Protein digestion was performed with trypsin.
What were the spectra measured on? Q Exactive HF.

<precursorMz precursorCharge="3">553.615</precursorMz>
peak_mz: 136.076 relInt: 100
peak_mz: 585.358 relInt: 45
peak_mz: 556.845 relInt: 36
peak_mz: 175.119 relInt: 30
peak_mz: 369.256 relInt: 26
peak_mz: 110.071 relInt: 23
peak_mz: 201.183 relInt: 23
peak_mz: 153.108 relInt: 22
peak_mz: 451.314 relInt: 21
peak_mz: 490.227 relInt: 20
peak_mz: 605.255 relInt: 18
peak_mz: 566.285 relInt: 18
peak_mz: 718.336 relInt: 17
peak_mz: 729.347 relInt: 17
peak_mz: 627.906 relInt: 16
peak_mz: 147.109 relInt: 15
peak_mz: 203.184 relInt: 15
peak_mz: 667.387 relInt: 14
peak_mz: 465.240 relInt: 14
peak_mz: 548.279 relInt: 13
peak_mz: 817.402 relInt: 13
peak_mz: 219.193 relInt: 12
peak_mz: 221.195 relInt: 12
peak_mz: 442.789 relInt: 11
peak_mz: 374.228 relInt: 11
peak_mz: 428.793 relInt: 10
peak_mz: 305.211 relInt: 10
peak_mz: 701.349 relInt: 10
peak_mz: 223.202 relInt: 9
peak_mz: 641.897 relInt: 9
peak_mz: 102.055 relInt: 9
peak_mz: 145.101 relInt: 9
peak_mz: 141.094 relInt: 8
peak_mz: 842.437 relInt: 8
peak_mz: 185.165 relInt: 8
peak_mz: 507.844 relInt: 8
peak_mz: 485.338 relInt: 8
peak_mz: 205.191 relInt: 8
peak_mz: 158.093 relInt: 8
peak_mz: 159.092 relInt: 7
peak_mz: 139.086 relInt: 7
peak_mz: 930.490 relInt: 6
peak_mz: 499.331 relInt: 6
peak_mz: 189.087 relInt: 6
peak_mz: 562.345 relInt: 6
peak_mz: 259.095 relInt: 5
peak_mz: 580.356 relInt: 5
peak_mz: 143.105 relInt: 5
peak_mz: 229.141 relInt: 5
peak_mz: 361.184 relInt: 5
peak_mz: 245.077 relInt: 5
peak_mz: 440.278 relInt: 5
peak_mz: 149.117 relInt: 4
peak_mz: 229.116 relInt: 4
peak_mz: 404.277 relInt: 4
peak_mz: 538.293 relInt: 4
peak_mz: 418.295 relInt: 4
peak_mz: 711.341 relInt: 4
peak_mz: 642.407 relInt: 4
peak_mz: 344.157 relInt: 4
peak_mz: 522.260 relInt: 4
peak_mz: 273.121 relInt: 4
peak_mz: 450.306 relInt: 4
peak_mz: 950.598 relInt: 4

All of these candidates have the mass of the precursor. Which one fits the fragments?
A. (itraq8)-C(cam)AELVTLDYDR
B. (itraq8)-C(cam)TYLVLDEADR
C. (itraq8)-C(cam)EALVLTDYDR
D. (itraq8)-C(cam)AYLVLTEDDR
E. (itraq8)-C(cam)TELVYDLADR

B fits best. Series b and y, matched ions: 2 for A, 11 for B, 2 for C, 2 for D and 4 for E.

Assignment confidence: 99%
Ion assignments: 102.06 is imm. E, 136.08 is imm. Y, 158.09 is y1-NH3, 175.12 is y1, 273.12 is y2-NH3, 305.21 is tag ion, 344.16 is y3-NH3, 361.18 is y3, 465.24 is b1, 490.23 is y4, 538.29 is a2, 548.28 is b2-H2O, 566.29 is b2, 605.26 is y5, 701.35 is a3, 711.34 is b3-H2O, 718.34 is y6, 729.35 is b3, 817.40 is y7, 842.44 is b4, 930.49 is y8